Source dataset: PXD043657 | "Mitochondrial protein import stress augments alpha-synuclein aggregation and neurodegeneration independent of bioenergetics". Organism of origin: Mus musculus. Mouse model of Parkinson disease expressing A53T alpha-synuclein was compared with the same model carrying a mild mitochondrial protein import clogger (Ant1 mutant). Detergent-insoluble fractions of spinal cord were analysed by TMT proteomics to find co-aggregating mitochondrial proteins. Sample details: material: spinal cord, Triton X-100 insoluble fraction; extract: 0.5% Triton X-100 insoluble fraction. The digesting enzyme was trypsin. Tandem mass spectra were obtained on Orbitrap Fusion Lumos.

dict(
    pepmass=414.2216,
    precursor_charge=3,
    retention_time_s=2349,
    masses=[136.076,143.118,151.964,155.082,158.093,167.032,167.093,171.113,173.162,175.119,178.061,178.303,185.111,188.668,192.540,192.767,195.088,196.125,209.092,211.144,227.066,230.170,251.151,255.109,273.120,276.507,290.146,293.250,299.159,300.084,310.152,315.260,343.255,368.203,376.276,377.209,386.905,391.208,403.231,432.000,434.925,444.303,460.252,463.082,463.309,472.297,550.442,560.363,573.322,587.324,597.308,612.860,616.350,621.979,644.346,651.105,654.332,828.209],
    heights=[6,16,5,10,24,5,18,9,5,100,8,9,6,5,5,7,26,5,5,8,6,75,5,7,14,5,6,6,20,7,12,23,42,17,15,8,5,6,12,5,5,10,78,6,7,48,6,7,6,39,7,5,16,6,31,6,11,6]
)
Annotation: 175.12 y1 +R | 290.15 y2 +D | 403.23 y3 +L | 460.25 y4 +G | 597.31 y5 +H | 299.16 y5 2+ | 654.33 y6 +G | 343.26 b1 +[TMT6plex]-L | 472.30 b2 +E | 587.32 b3 +N[Deamidated] | 644.35 b4 +G | 391.21 b5 2+ +H | 158.09 y1-NH3 | 273.12 y2-NH3 | 315.26 a1 | 444.30 a2 | 616.35 a4 | 143.12 int(GL-CO) | 167.09 int(GH-CO) | 171.11 int(GL) | 195.09 int(GH) | 230.17 whole tag
Sequence: [TMT6plex]-LEN[Deamidated]GHGLDR
Estimated probability: 99%
Alternatives: none
Mods: a TMT 6/10/11-plex tag on the N-terminus and deamidation on N3; Precursor error: +1.5 ppm; Share of listed intensity explained: 72%; Source protein: Protein piccolo (Pclo, Q9QYX7); Protein positions: 4381-4389; Precursor neutral mass: 1239.643 Da; Residues whose order the peaks leave open: none